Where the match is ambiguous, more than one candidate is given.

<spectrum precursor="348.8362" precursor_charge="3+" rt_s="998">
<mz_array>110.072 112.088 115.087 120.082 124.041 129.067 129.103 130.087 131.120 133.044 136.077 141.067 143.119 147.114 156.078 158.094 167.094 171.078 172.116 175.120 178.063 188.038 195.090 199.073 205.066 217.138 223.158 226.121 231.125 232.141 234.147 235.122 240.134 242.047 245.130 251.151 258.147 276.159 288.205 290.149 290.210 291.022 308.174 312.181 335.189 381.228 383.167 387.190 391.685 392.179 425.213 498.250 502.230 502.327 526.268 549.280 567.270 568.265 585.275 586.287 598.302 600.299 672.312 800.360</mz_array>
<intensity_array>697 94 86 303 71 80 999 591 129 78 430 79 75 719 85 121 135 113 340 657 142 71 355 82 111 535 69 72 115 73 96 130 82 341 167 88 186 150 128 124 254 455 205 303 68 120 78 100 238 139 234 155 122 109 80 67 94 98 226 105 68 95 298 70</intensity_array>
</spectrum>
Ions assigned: 175.120 -> y1 +R; 312.181 -> y2 +H; 498.250 -> y4 +GE; 585.275 -> y5 +S; 672.312 -> y6 +S; 800.360 -> y7 +Q; 245.130 -> b2 +MI; 158.094 -> y1-17; 567.270 -> y5-18; 391.685 -> y7-18^2; 392.179 -> y7-17^2; 217.138 -> a2; 110.072 -> imm. H; 112.088 -> imm. R-17
Candidate sequences:
* MIQSSGEHR (confidence 0.99)
Precursor error: +4.7 ppm | Matched intensity: 30% | Protein match: Aspartate--tRNA ligase, cytoplasmic (A0A8R2M3E1) | Protein positions: 62-70 | Species: Bombyx mori | Measured neutral mass: 1043.487 Da | Stretches of unproven order: M1-I2, G6-E7

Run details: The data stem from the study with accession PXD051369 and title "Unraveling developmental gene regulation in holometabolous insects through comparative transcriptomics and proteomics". The sample was obtained from Bombyx mori. Sample details: material: whole animal; time: egg, freshly laid (white); stage: egg. Proteins were subjected to digestion with trypsin. Note that the data were acquired on Orbitrap Exploris 480 with HCD fragmentation.